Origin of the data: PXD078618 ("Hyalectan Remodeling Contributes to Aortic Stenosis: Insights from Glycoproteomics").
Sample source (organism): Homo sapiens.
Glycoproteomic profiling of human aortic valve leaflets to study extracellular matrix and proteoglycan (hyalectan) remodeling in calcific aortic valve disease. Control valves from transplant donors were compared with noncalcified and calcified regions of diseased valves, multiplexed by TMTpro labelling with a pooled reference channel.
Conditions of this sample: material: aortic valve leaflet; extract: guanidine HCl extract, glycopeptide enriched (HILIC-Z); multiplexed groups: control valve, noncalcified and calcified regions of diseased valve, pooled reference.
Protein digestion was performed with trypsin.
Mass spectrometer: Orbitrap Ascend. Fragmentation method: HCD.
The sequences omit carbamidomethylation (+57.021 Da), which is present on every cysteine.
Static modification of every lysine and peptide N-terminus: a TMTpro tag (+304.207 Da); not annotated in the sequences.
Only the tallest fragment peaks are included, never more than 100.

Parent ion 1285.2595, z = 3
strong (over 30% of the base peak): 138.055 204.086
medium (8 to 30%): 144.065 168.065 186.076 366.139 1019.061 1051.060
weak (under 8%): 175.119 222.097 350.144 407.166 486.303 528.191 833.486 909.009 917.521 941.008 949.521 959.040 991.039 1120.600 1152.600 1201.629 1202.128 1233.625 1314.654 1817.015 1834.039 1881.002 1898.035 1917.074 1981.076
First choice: M(+15.99)IENGSLSFLPTLR carrying about 1956 Da of N-glycan of unsettled composition (prob. 90%)
Neutral mass: 3852.757 Da
Peak labels:
- 138.055: ox HexNAc fragment
- 144.065: ox HexNAc fragment
- 168.065: ox HexNAc-2H2O
- 175.119: y1
- 186.076: ox HexNAc-H2O
- 204.086: ox HexNAc
- 366.139: ox HexHexNAc
- 486.303: y4
- 528.191: ox Hex2HexNAc
- 833.486: y7
- 949.521: Y0^2
- 1051.060: Y1^2
- 1152.600: b8
- 1233.625: Y3^2
- 1314.654: Y4^2
- 1898.035: Y0